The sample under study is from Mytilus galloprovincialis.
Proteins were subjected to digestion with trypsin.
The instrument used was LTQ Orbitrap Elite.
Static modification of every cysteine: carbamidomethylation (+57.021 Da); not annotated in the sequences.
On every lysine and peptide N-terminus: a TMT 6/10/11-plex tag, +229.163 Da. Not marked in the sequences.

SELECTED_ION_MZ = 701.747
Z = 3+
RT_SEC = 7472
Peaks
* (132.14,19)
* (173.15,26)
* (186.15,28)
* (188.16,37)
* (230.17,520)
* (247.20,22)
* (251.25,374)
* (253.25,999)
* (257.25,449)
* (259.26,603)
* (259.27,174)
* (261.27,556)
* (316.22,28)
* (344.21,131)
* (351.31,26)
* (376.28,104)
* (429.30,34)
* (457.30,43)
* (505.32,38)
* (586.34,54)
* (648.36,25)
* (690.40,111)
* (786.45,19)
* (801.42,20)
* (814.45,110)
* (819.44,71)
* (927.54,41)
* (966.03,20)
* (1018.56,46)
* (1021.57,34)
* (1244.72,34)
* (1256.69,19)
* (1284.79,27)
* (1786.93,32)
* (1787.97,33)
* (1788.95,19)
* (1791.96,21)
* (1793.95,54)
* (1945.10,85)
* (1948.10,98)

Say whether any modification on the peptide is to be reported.
Modifications to report: none.

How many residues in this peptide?
It has 12 residues.

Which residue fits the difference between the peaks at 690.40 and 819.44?
The peaks are 129.04 apart, matching glutamate (E) with residue mass 129.04.

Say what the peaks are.
y1 376.28, y2 505.32, y4 690.40, y5 819.44, b1 344.21, b2 457.30, b3 586.34, b5 814.45, b6 927.54, b7 1284.79, y5-18 801.42, a1 316.22, a2 429.30, a5 786.45, intact tag 230.17

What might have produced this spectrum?
* NLEDLIKEGQEK, almost certain

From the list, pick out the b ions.
b1, b2, b3, b5, b6 and b7.